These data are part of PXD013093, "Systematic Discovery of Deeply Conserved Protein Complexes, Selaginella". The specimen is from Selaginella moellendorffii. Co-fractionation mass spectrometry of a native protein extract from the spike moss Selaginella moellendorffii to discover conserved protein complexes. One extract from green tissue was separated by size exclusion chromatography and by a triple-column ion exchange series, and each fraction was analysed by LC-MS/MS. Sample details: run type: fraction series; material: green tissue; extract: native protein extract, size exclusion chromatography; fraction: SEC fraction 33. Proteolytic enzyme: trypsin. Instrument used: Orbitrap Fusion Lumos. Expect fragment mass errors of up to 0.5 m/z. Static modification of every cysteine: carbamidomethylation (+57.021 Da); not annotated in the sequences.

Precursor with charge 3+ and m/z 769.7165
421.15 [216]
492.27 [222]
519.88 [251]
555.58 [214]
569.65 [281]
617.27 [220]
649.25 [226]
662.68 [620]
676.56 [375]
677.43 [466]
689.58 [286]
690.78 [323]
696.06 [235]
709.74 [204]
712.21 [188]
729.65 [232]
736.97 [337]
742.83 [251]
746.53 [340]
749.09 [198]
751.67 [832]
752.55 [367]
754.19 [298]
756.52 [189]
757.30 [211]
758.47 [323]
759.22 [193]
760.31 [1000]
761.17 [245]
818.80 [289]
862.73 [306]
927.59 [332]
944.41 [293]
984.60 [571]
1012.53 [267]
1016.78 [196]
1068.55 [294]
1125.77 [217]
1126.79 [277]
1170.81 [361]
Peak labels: y5 (617.27), y7 +YF (927.59), y8 +G (984.60), y9 +W (1170.81), y14^2 (818.80), b9^2 (519.88), b10^2 +V (569.65), b11^2 +W (662.68), b12^2 +G (690.78), b17^2 (1016.78)
Suggested sequence: HFHIHPVLGVWGYFPDEEK
Match probability: 0.90
Mods: none
Formula: C112H151N27O27
Theoretical neutral mass: 2306.1273 Da
Precursor error: +0.2 ppm
Intensity explained: 27%
Bonds covered: 7 of 18
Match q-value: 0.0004
Order not fixed by the main ion series: H1-H5, P6-G9, Y13-F14, P15-E17, E18-K19